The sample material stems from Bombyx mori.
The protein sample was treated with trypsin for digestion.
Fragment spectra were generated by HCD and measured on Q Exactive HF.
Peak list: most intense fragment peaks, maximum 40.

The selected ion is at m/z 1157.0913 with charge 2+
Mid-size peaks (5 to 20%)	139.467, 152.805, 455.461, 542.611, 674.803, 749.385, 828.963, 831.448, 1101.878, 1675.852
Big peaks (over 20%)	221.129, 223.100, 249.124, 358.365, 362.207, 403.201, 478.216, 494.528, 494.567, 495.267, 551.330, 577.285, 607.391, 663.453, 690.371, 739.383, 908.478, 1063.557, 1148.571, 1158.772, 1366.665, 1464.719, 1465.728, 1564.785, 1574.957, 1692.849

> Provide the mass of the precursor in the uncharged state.
2312.168 Da, obtained as 2 × (m/z − 1.00728).

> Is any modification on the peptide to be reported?
Yes, it carries deamidation on Q12.

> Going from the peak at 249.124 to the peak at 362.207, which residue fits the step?
The separation is 113.083, consistent with leucine or isoleucine (L/I) at residue mass 113.084.

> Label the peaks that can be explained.
478.22 is y4; 577.29 is y5; 690.37 is y6; 908.48 is y8; 1366.67 is y12; 1465.73 is y13; 1564.79 is y14; 1692.85 is y15; 249.12 is b2; 362.21 is b3; 749.39 is b7; 221.13 is a2; 1148.57 is parent-NH3++

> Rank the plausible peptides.
TFLSTAQVVDDQ(+0.98)VFAIVSDEK
Reliability: 90%

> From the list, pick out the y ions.
y4, y5, y6, y8, y12, y13, y14 and y15.

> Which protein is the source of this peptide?
Protein disulfide-isomerase (PDI, Q9GPH2), residues 168 to 188.